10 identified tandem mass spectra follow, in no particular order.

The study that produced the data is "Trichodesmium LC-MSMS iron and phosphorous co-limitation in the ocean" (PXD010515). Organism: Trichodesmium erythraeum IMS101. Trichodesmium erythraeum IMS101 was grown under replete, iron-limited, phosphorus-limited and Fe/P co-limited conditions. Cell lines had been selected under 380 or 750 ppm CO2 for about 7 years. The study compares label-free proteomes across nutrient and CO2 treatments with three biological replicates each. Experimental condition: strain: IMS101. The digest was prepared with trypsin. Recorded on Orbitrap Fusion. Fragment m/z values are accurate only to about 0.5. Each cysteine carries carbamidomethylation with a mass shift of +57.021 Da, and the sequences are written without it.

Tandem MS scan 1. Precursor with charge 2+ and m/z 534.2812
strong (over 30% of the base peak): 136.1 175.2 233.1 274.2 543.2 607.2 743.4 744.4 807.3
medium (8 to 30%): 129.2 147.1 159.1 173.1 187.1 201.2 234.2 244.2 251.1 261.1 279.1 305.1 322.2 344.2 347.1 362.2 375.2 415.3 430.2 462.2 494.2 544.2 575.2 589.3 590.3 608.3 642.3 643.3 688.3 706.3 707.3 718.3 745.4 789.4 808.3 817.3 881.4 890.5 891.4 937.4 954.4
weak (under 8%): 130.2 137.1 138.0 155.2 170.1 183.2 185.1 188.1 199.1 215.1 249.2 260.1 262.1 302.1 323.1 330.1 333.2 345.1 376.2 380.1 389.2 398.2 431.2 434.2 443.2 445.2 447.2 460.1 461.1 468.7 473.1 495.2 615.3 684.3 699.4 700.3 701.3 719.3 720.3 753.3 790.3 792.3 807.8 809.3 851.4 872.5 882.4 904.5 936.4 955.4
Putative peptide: IFTVLM[+15.9949]GDR
Probability correct: 99%
Other contenders: -
Formula: C47H78N12O14S | Protein match: DNA topoisomerase (ATP-hydrolyzing) (Tery_3961, Q10XN8) | Precursor neutral mass: 1066.548 Da
Annotation:
175.2 → y1
233.1 → a2
261.1 → b2
330.1 → y3-NH3
344.2 → b3-H2O
347.1 → y3
362.2 → b3
443.2 → b4-H2O
494.2 → y4
495.2 → y4+i
589.3 → y5-H2O
607.2 → y5
608.3 → y5+i
688.3 → y6-H2O
706.3 → y6
707.3 → y6+i
807.3 → y7
936.4 → y8-H2O
937.4 → y8-NH3
954.4 → y8
955.4 → y8+i

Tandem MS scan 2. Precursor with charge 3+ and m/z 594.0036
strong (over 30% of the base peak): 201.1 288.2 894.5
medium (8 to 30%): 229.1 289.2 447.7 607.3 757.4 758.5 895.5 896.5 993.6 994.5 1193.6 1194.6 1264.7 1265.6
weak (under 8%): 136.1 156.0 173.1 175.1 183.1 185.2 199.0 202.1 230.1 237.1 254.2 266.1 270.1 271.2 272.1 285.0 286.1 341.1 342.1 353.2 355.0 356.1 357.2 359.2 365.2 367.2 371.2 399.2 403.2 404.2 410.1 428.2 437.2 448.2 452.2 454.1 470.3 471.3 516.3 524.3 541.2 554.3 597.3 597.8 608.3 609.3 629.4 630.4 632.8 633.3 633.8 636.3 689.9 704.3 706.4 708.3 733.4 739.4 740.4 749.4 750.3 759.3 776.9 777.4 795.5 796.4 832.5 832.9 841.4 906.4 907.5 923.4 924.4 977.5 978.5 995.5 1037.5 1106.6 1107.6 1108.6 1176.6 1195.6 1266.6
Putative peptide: VESSIASLVHQIIDIR
Probability correct: 99%
Other contenders: -
Formula: C78H134N22O25 | Protein match: Glutamine--fructose-6-phosphate aminotransferase [isomerizing] (glmS, Q119B0) | Precursor neutral mass: 1778.989 Da
Annotation:
175.1 → y1
201.1 → a2
229.1 → b2
270.1 → y2-H2O
288.2 → y2
447.7 → y7(2+)
597.3 → y10(2+)
629.4 → y5
740.4 → y6-NH3
757.4 → y6
894.5 → y7
895.5 → y7+i
993.6 → y8
1106.6 → y9
1193.6 → y10
1264.7 → b12 or y11

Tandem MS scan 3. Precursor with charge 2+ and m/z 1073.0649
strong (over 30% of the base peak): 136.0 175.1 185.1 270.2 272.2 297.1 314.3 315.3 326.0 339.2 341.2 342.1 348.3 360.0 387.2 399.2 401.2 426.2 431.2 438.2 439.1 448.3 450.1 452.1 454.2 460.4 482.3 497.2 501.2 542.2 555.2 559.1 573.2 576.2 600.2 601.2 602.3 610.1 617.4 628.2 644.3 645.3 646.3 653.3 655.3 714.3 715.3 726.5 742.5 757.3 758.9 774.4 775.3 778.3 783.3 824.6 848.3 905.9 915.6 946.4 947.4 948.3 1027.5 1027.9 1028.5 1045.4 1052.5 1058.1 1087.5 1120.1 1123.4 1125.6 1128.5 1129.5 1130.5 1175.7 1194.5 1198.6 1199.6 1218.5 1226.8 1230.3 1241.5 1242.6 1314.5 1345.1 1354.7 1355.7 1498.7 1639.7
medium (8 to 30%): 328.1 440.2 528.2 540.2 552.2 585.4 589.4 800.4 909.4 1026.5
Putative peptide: VADTIM[+15.9949]GSLLTPSELQNLAR
Probability correct: 90%
Other contenders: -
Formula: C91H157N25O32S | Protein match: UPF0754 membrane protein Tery_3973 (Tery_3973, Q10XM6) | Precursor neutral mass: 2144.115 Da
Annotation:
175.1 → y1
387.2 → b4
601.2 → y5
714.3 → y6
1027.5 → y9
1128.5 → y10
1129.5 → y10+i
1241.5 → y11
1242.6 → y11+i
1354.7 → y12
1355.7 → y12+i
1498.7 → y14

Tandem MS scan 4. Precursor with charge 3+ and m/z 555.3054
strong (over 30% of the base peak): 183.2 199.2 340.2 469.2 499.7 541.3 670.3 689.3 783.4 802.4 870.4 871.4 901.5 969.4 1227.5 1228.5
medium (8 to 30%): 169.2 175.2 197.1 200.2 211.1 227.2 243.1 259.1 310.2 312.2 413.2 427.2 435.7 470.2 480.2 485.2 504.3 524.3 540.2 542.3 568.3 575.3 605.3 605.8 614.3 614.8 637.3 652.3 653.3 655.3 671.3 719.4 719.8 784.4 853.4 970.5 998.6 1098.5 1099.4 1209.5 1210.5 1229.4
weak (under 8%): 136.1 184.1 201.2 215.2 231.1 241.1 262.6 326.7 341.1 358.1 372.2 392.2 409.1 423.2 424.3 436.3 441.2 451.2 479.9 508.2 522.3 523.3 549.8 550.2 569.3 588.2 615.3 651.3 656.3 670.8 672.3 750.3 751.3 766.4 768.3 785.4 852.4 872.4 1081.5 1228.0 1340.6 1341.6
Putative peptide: LIPIEEVSLEQTHR
Probability correct: 99%
Other contenders: -
Formula: C73H122N20O24 | Protein match: protein O-GlcNAc transferase (Tery_2387, Q112G9) | Precursor neutral mass: 1662.894 Da
Annotation:
175.2 → y1
199.2 → a2
227.2 → b2
312.2 → y2
392.2 → y6(2+)
413.2 → y3
435.7 → y7(2+)
480.2 → y12(3+)
485.2 → y8(2+)
523.3 → y4-H2O
524.3 → y4-NH3
541.3 → y4
542.3 → y4+i
549.8 → y9(2+)
605.3 → y10-H2O(2+)
614.3 → y10(2+)
652.3 → y5-H2O
670.3 → y5
670.8 → y11(2+)
719.8 → y12(2+)
783.4 → y6
784.4 → y6+i
852.4 → y7-H2O
853.4 → y7-NH3
870.4 → y7
871.4 → y7+i
969.4 → y8
970.5 → y8+i
1081.5 → y9-NH3
1098.5 → y9
1099.4 → y9+i
1209.5 → y10-H2O
1210.5 → y10-H2O+i
1227.5 → y10
1340.6 → y11
1341.6 → y11+i

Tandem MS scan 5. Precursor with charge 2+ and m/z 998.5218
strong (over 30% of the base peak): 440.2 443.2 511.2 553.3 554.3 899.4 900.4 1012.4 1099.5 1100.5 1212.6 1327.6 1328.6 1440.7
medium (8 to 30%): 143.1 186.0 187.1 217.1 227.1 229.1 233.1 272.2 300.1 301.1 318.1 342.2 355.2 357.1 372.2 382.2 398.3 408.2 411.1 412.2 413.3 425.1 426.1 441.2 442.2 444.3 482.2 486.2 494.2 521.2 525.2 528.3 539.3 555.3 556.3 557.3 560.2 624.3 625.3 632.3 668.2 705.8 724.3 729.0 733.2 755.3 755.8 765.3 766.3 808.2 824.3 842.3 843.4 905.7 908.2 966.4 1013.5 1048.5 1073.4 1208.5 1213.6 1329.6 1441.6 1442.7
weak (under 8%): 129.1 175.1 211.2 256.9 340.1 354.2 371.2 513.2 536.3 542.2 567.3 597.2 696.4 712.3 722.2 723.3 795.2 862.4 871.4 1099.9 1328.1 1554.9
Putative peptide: AAGQDLIDLSLGSSDLPAPR
Probability correct: 99%
Other contenders: -
Formula: C85H142N24O31 | Protein match: Aminotransferase (Tery_0944, Q117I7) | Precursor neutral mass: 1995.029 Da
Annotation:
143.1 → b2
175.1 → y1
272.2 → y2
300.1 → a4
425.1 → b5-H2O
440.2 → y4
441.2 → y4+i
443.2 → b5
444.3 → b5+i
528.3 → a6
536.3 → y5-NH3
539.3 → b6-NH3
553.3 → y5
554.3 → y5+i
556.3 → b6
557.3 → b6+i
668.2 → y6
755.3 → y7
766.3 → b8-H2O
824.3 → y8-H2O
842.3 → y8
899.4 → y9
900.4 → y9+i
966.4 → b10-H2O
1012.4 → y10
1013.5 → y10+i
1099.5 → y11
1212.6 → y12
1213.6 → y12+i
1327.6 → y13
1440.7 → y14
1441.6 → y14+i

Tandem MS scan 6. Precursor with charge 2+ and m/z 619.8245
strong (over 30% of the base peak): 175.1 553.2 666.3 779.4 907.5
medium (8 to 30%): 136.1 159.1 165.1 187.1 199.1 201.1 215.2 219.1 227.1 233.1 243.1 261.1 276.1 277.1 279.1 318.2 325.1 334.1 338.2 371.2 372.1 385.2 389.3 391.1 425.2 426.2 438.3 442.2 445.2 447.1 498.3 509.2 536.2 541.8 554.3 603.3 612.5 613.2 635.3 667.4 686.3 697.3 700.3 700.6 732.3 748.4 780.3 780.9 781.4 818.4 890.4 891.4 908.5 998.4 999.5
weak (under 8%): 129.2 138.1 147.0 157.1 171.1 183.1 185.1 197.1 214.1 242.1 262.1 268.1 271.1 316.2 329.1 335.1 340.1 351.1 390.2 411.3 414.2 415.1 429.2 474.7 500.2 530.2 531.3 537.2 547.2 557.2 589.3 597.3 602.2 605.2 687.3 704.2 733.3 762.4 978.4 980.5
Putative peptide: FIVFEGVEGGGK
Probability correct: 90%
Other contenders: -
Formula: C58H87N13O17 | Protein match: Thymidylate kinase (tmk, Q115I0) | Precursor neutral mass: 1237.634 Da
Annotation:
147.0 → y1
187.1 → y2-NH3
233.1 → a2
243.1 → b2-H2O or y3-H2O
261.1 → y3 or b2
318.2 → y4
429.2 → y5-H2O
447.1 → y5
603.3 → y7
732.3 → y8
733.3 → y8+i

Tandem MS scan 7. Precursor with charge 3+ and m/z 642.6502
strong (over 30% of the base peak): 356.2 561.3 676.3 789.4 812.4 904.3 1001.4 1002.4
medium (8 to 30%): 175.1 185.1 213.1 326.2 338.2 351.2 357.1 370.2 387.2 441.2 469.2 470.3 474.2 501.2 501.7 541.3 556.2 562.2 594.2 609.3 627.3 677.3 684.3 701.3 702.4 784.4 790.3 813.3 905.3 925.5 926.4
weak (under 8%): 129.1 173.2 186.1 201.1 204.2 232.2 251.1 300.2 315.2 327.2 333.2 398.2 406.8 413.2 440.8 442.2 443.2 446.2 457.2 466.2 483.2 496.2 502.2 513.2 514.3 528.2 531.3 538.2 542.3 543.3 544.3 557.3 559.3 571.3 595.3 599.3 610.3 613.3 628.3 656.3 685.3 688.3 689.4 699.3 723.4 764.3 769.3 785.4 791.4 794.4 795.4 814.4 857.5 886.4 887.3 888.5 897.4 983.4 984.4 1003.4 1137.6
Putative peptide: AFHISAGQLPDLDSSPDR
Probability correct: 99%
Other contenders: -
Formula: C83H128N24O29 | Protein match: FIST C-domain domain-containing protein (Tery_3390, Q10Z33) | Precursor neutral mass: 1924.929 Da
Annotation:
175.1 → y1
201.1 → b2-H2O
338.2 → b3-H2O
356.2 → b3
357.1 → b3+i
370.2 → y3-NH3
387.2 → y3
441.2 → a4
457.2 → y4-NH3
469.2 → b4
474.2 → y4
501.2 → y9(2+)
556.2 → b5
557.3 → b5+i
561.3 → y5
562.2 → y5+i
609.3 → b6-H2O
610.3 → b6-H2O+i
627.3 → b6
628.3 → b6+i
676.3 → y6
677.3 → y6+i
684.3 → b7
685.3 → b7+i
784.4 → a8
789.4 → y7
790.3 → y7+i
794.4 → b8-H2O
812.4 → b8
813.3 → b8+i
904.3 → y8
905.3 → y8+i
925.5 → b9
926.4 → b9+i
1001.4 → y9
1002.4 → y9+i
1137.6 → b11

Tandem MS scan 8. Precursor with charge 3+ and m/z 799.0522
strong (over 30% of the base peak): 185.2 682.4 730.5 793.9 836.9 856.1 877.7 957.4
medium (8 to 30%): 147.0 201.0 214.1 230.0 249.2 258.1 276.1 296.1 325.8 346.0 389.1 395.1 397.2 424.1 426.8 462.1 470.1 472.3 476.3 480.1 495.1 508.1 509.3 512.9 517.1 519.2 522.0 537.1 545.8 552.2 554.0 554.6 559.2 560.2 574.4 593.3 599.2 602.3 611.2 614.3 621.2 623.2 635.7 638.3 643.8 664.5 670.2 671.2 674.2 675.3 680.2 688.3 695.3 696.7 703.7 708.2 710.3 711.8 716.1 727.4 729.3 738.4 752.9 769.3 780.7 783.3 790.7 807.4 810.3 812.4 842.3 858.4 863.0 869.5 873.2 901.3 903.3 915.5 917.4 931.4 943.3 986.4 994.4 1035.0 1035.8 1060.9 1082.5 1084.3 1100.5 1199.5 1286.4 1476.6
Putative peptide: LVDPTSGHIYIDGEDIAHADEK
Probability correct: 90%
Other contenders: -
Formula: C104H159N27O38 | Protein match: Glycine betaine/L-proline ABC transporter, ATPase subunit (Tery_4109, Q10XA7) | Precursor neutral mass: 2394.135 Da
Annotation:
147.0 → y1
185.2 → a2
258.1 → y2-H2O
276.1 → y2
397.2 → a4
462.1 → y4
508.1 → b5-H2O
599.2 → y5
670.2 → y6 or b7
738.4 → y13(2+)
783.3 → y7
986.4 → y18(2+)
1084.3 → y10
1199.5 → y11

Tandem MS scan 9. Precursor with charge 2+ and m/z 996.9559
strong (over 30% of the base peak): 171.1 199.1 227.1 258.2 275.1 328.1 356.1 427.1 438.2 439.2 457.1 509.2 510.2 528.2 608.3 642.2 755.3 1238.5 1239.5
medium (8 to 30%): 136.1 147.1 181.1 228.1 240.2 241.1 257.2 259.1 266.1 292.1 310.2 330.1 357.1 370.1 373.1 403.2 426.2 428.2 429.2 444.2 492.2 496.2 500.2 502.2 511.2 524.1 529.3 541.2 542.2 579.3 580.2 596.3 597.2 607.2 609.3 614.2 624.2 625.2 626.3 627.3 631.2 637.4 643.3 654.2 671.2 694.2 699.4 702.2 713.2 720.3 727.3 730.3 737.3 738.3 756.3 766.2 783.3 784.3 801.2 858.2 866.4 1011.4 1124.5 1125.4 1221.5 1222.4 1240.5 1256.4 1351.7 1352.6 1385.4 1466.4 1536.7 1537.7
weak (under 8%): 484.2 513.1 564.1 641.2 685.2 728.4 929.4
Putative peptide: TPEEANINEEEEVAYQK
Probability correct: 99%
Other contenders: -
Formula: C84H129N21O35 | Protein match: Co-chaperone DjlA N-terminal domain-containing protein (Tery_1040, Q117B2) | Precursor neutral mass: 1991.897 Da
Annotation:
136.1 → imm. Y
147.1 → y1
171.1 → a2
181.1 → b2-H2O
199.1 → b2
257.2 → y2-H2O
275.1 → y2
310.2 → b3-H2O
328.1 → b3
429.2 → a4
438.2 → y3
457.1 → b4
492.2 → y4-NH3
500.2 → a5
509.2 → y4
528.2 → b5
529.3 → b5+i
608.3 → y5
609.3 → y5+i
614.2 → a6
624.2 → b6-H2O
625.2 → b6-NH3
642.2 → b6
720.3 → y6-NH3
727.3 → a7
737.3 → y6 or b7-H2O
755.3 → b7
756.3 → b7+i
866.4 → y7
1124.5 → y9
1125.4 → y9+i
1221.5 → y10-NH3
1222.4 → y10-NH3+i
1238.5 → y10
1239.5 → y10+i
1256.4 → b11
1351.7 → y11
1352.6 → y11+i
1385.4 → b12
1536.7 → y13

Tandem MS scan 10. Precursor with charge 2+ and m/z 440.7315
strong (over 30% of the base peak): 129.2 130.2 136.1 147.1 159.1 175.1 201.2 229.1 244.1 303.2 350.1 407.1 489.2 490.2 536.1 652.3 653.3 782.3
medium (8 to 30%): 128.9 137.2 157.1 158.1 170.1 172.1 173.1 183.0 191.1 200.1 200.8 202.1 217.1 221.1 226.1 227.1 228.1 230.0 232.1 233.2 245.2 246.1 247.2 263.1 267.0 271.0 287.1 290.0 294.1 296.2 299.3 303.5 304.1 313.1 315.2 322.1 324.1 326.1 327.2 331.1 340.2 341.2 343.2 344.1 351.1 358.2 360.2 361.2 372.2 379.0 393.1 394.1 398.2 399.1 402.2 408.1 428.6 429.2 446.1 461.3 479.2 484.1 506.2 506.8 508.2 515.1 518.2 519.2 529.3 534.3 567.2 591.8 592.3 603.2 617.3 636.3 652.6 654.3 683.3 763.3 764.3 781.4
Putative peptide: VEYWGVK
Probability correct: 99%
Other contenders: -
Formula: C43H61N9O11 | Protein match: Protein tyrosine phosphatase (Tery_3848, Q10XY4) | Precursor neutral mass: 879.448 Da
Annotation:
136.1 → imm. Y
147.1 → y1
159.1 → imm. W
201.2 → a2
228.1 → y2-H2O
229.1 → b2
246.1 → y2
303.2 → y3
489.2 → y4
617.3 → b5-H2O
652.3 → y5
781.4 → y6